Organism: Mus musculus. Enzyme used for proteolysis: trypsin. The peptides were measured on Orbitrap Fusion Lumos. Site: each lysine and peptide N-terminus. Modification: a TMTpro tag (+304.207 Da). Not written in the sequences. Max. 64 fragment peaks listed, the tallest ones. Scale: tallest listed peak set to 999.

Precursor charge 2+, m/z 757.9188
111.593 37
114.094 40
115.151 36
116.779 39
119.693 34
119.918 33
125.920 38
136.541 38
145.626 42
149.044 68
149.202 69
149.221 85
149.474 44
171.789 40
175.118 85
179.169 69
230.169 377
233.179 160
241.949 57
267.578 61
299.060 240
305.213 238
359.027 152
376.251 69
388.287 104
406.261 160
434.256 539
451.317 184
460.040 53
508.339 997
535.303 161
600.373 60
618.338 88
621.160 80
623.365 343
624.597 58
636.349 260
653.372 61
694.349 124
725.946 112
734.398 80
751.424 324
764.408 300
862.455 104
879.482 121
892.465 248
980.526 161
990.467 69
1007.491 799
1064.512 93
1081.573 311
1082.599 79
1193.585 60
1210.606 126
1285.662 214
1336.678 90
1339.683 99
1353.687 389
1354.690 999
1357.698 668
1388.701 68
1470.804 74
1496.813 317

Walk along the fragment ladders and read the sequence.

The neutral mass is 1513.823 Da for the 2+ precursor at m/z 757.9188.

From a start of water plus a proton (19.018), the y ions read from the C-terminal end:
y1 451.317: +432.299 = K(+304.21)
y2 508.339: +57.022 = G
y3 623.365: +115.026 = D
y4 751.424: +128.059 = Q
y5 879.482: +128.058 = Q
y6 980.526: +101.044 = T
y7 1081.573: +101.047 = T
From the final y ion to the full peptide (MH+): 433.26 = E with the terminal +304.21

Here is the b series, read from the N-terminus and starting from a proton (1.007):
b1 434.256: +433.249 = E with the terminal +304.21
b2 535.303: +101.047 = T
b3 636.349: +101.046 = T
b4 764.408: +128.059 = Q
b5 892.465: +128.057 = Q
b6 1007.491: +115.026 = D
b7 1064.512: +57.021 = G
Step from the last b ion to MH+ less water: 432.31 = K(+304.21)

The peptide assignment is ETTQQDGK, for which the calculated mass is 1513.823 Da.

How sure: confident
Assignments: intact tag 305.213 | a1 406.261 | b1 434.256 | y1 451.317 | y2 508.339 | b2 535.303 | b3-H2O 618.338 | y3 623.365 | b3 636.349 | y4-NH3 734.398 | y4 751.424 | b4 764.408 | y5-NH3 862.455 | y5 879.482 | b5 892.465 | y6 980.526 | b6-NH3 990.467 | b6 1007.491 | b7 1064.512 | y7 1081.573